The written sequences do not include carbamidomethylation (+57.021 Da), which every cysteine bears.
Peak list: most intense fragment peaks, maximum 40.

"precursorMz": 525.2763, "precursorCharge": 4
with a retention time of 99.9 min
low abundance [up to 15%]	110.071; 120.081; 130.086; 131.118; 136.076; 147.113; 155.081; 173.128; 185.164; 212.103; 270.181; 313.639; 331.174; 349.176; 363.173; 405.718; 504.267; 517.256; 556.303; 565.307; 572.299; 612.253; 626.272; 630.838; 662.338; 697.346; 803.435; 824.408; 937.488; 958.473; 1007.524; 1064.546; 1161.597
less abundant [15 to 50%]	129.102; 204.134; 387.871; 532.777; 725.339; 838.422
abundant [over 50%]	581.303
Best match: LCSAHGVLVPGGFGVRGTEGK, 99%
Formula: C91H148N28O27S
Mass error: -1.4 ppm
Intensity explained: 84%
Bonds covered: 11 of 20
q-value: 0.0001
From protein: CTP synthase 1 (CTPS1, P17812)
Taxon: Homo sapiens
Precursor neutral mass: 2097.076 Da
Order not fixed by the main ion series: C2-A4, H5-G6, G12-F13, G14-E19
Matched peaks: y1 at 147.113; y2 at 204.134; y8 at 803.435; y10 at 1007.524; y10++ at 504.267; y11 at 1064.546; y11++ at 532.777; y12 at 1161.597; y12++ at 581.303; y12+++ at 387.871; y13++ at 630.838; y17+++ at 556.303; y20+++ at 662.338; b6 at 626.272; b6++ at 313.639; b7 at 725.339; b7++ at 363.173; b8 at 838.422; b9 at 937.488; y1-H2O at 129.102; y1-NH3 at 130.086; y12-H2O++ at 572.299; a7 at 697.346; PG internal at 155.081; PGG internal at 212.103; GVL internal at 270.181; imm. H at 110.071; imm. F at 120.081

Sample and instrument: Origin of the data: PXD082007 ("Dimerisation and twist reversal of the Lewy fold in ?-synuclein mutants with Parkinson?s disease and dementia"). The sample derives from Homo sapiens. Recorded for this sample: material: brain; extract: sarkosyl-insoluble fraction; method: label-free LC-MS/MS, Q Exactive Plus. Protease for the digest: trypsin. Fragmentation mode: HCD.